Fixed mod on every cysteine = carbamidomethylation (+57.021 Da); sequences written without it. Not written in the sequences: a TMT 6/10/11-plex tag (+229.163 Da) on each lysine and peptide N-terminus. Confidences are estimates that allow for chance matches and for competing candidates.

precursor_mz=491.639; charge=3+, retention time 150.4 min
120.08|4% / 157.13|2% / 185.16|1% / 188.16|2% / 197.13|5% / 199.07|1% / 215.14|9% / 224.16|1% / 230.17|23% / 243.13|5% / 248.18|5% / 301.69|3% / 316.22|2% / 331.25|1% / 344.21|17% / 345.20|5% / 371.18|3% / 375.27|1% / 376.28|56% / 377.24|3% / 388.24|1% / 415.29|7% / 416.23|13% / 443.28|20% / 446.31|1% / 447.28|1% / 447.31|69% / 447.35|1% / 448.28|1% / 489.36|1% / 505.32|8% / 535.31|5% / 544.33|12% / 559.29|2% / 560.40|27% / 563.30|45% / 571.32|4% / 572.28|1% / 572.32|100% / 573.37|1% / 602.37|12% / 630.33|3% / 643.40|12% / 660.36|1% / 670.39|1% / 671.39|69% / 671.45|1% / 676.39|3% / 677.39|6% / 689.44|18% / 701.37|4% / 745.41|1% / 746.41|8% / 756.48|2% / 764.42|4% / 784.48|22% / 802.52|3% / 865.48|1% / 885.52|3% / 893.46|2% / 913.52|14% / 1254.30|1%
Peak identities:
| m/z | ion |
|---|---|
| 376.28 | y1 |
| 447.31 | y2 |
| 224.16 | y2++ |
| 560.40 | y3 |
| 689.44 | y4 |
| 802.52 | y5 |
| 377.24 | y8+++ |
| 344.21 | b1 |
| 443.28 | b2 |
| 572.32 | b3 |
| 671.39 | b4 |
| 784.48 | b5 |
| 913.52 | b6 |
| 316.22 | a1 |
| 415.29 | a2 |
| 544.33 | a3 |
| 643.40 | a4 |
| 756.48 | a5 |
| 885.52 | a6 |
| 215.14 | int(IE-CO) |
| 243.13 | int(IE) |
| 230.17 | intact tag |
Top candidate: NVEVIELAK (secure)
Formula: C61[13C]8H119N13[15N]2O19 | Theoretical neutral mass: 1471.9016 Da | Explained intensity: 74% | Bonds covered: 8 of 8 | From protein: AP-3 complex subunit beta-1 (AP3B1, O00203) | Protein's organism: Homo sapiens | Residues whose order the peaks leave open: none

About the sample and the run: The sample material stems from Homo sapiens. Recorded for this sample: material: lung tissue; clinical group: never-smoker lung adenocarcinoma without EGFR or ALK alteration; extract: tryptic peptides, high-pH reversed-phase fraction, global proteome; fraction: 18. Proteolysis was carried out with trypsin. Fragmentation by HCD; spectra measured on Q Exactive.